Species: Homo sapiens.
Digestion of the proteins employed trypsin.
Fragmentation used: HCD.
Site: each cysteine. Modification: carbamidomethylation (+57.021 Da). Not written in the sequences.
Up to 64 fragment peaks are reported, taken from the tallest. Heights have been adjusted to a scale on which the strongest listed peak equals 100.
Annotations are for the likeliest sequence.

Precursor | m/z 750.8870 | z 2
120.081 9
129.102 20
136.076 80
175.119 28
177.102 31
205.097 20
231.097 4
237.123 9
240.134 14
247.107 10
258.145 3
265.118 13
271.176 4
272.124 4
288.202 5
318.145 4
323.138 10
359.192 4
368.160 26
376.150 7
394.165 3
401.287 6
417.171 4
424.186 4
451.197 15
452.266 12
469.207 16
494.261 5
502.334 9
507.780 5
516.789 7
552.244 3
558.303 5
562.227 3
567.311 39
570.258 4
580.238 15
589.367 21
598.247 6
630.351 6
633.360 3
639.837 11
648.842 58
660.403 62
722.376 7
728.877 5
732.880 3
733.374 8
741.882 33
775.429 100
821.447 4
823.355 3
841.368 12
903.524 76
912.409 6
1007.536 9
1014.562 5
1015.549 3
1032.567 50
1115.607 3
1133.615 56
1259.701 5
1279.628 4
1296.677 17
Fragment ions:
y1 +R	175.12
y2 +I	288.20
y3 +L	401.29
y4 +T	502.33
y5 +S	589.37
y6 +A	660.40
y7 +D	775.43
y8 +K	903.52
y8++	452.27
y9 +E	1032.57
y9++	516.79
y10 +T	1133.62
y10++	567.31
y11 +Y	1296.68
y11++	648.84
y12++ +F	722.38
b2 +GF	205.10
b3 +Y	368.16
b4 +T	469.21
b5 +E	598.25
b7 +KD	841.37
b8 +A	912.41
y2-NH3	271.18
y9-H2O	1014.56
y9-NH3	1015.55
y9-H2O++	507.78
y10-H2O	1115.61
y10-H2O++	558.30
y11-H2O++	639.84
b4-H2O	451.20
b5-H2O	580.24
b7-H2O	823.36
a2	177.10
a5	570.26
precursor-H2O++	741.88
internal TE	231.10
internal YT-CO	237.12
internal EK-H2O	240.13
internal YT-H2O	247.11
internal EK	258.15
internal YT	265.12
internal TEK	359.19
F immonium	120.08
Y immonium	136.08
ID: GFYTEKDASTLIR (confident, 99%)
Modifications: none; Chemical formula: C67H105N17O22; Calculated monoisotopic mass: 1499.7620 Da; Error: -1.7 ppm; Protein's organism: Homo sapiens; Residues whose order the peaks leave open: none